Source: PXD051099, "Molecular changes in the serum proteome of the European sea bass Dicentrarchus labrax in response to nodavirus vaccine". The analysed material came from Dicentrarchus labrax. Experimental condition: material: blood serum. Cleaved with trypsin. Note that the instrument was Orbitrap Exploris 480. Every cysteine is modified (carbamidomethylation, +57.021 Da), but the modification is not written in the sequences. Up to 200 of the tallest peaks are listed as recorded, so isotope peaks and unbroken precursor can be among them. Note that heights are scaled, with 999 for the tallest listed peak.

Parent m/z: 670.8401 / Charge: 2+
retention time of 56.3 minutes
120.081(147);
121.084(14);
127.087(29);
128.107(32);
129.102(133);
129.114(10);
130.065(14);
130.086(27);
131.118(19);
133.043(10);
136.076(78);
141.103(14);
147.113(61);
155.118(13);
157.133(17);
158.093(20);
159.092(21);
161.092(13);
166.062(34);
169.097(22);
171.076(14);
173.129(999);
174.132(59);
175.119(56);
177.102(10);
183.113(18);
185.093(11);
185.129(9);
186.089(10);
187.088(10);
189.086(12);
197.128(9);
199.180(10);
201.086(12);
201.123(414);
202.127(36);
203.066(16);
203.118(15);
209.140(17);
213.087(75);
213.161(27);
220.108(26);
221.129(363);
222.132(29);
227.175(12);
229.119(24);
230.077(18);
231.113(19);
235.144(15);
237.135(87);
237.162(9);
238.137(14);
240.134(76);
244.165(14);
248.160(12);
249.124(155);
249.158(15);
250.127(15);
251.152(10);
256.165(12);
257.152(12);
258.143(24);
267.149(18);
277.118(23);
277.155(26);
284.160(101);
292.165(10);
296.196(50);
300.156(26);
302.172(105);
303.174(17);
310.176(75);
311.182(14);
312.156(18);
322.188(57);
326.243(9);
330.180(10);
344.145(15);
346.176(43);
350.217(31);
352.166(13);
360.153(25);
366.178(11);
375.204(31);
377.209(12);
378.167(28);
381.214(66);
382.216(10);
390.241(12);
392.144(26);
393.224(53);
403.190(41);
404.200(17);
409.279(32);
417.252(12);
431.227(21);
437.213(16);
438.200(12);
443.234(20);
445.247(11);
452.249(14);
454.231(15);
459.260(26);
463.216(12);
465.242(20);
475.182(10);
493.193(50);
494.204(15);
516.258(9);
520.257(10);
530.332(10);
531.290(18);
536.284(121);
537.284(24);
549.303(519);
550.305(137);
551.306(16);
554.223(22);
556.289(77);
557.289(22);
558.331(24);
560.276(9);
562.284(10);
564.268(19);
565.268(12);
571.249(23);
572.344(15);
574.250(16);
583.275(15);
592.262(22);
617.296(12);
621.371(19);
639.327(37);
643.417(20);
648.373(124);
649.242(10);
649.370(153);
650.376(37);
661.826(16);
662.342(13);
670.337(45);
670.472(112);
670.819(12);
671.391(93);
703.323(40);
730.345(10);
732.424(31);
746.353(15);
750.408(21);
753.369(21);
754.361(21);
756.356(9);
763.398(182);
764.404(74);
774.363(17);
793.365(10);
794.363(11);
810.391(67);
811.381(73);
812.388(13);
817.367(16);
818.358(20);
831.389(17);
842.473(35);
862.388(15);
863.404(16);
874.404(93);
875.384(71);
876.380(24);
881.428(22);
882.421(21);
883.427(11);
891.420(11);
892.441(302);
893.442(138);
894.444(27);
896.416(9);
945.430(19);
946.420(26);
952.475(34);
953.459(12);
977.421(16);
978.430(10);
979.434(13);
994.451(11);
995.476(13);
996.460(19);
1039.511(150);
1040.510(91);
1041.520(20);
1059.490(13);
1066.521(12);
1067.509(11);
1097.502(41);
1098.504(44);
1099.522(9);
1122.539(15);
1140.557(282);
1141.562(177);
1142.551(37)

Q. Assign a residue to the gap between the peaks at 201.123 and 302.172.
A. The two peaks differ by 101.049; this matches threonine (T), residue mass 101.048.

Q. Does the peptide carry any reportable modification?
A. No, there is none to report.

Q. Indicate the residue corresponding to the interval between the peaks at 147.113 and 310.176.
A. Gap of 163.063 observed, consistent with residue mass 163.063 for tyrosine (Y).

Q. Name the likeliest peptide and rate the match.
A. TVTFEDVPAAYK
Est. probability: 99%

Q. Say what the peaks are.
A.
ion	m/z
F immonium	120.08
F immonium+i	121.08
y1-H2O	129.10
y1-NH3	130.09
Y immonium	136.08
PA-CO internal	141.10
y1	147.11
PA internal	169.10
a2	173.13
a2+i	174.13
b2-H2O	183.11
VP internal	197.13
b2	201.12
b2+i	202.13
TF-CO internal	221.13
TF-CO internal+i	222.13
TF-H2O internal	231.11
PAA internal	240.13
TF internal	249.12
TF internal+i	250.13
FE internal	277.12
b3-H2O	284.16
y2-H2O	292.17
b3	302.17
b3+i	303.17
y2	310.18
y2+i	311.18
DVP internal	312.16
EDV internal	344.15
TFE-H2O internal	360.15
TFE internal	378.17
y3	381.21
y3+i	382.22
FED internal	392.14
b4-H2O	431.23
y4	452.25
TFED internal	493.19
y9²⁺	520.26
y5	549.30
y5+i	550.31
y5+2i	551.31
b5-H2O	560.28
y6	648.37
y7	763.40
y7+i	764.40
b7-H2O	774.36
y8	892.44
y8+i	893.44
y8+2i	894.44
y9	1039.51
y9+i	1040.51
y9+2i	1041.52
y10-H2O	1122.54
y10	1140.56
y10+i	1141.56
Further peaks fit a co-eluting peptide: VHLDAITSDNAGNM(ox)YAFR, 3+, precursor 670.98. Ions: y1 175.12, b2 237.14, y2 322.19, b3 350.22, y3 393.22, b4 465.24, b5 536.28, y4 556.29, b6 649.37, y5 703.32, y6 817.37, y8 945.43, b9 952.48, b10 1066.52